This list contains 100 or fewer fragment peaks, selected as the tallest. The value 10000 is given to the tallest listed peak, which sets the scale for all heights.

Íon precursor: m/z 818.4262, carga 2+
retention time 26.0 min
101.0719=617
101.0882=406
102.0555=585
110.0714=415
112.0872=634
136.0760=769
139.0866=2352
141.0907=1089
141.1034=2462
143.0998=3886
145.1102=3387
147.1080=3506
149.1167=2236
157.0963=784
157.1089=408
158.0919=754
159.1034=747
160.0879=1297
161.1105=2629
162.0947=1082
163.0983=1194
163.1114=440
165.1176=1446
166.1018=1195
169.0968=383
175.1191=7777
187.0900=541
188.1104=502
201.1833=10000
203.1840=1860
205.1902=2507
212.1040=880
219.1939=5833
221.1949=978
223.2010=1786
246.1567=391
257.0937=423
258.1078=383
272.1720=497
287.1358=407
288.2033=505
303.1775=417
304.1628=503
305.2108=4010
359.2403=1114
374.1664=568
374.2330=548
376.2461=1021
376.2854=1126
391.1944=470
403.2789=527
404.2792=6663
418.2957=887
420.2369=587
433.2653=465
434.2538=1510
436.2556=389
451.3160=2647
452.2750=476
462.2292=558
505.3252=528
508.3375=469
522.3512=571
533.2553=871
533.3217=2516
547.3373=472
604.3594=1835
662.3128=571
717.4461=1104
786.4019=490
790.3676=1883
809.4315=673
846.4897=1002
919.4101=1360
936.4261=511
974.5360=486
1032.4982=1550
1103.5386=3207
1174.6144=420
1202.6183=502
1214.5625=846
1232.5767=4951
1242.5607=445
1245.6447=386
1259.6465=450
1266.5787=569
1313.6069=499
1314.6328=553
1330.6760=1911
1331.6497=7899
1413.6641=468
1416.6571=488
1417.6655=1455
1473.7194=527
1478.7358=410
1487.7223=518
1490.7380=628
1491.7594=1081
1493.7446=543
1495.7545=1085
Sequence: [iTRAQ8plex]-VEALEQEAASER
Assignment confidence: very strong
Other candidates: none close
Molecular formula: C61[13C]7H114N19[15N]O26; Matched intensity: 34%; Backbone bonds with an ion: 10 of 11
Marked peaks: [(101.07, "immonium Q"), (102.06, "immonium E"), (112.09, "immonium R-NH3"), (157.11, "y1-H2O"), (158.09, "y1-NH3"), (175.12, "y1"), (287.14, "y2-NH3"), (304.16, "y2"), (305.21, "cleaved tag"), (374.17, "y3-NH3"), (376.29, "a1"), (391.19, "y3"), (404.28, "b1"), (462.23, "y4"), (505.33, "a2"), (533.32, "b2"), (604.36, "b3"), (662.31, "y6"), (717.45, "b4"), (790.37, "y7"), (809.43, "p-H2O++"), (846.49, "b5"), (919.41, "y8"), (974.54, "b6"), (1032.50, "y9"), (1103.54, "y10"), (1174.61, "b8"), (1214.56, "y11-H2O"), (1232.58, "y11"), (1245.64, "b9")]

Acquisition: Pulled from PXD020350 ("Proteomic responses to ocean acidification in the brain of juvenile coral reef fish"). The specimen is from Acanthochromis polyacanthus. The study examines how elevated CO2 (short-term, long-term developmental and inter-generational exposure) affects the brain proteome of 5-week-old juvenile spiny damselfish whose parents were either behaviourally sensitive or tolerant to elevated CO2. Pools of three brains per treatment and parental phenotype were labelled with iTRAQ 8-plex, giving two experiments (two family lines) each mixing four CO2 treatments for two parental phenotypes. The sample: material: whole brain; time: juvenile, 5 weeks old; extract: protein, tryptic peptides, SCX fractionated; mixed channels: control and elevated CO2 (short-term, long-term, inter-generational) for sensitive and tolerant parental phenotypes. Digest: trypsin. Mass spectrometer used: Q Exactive HF.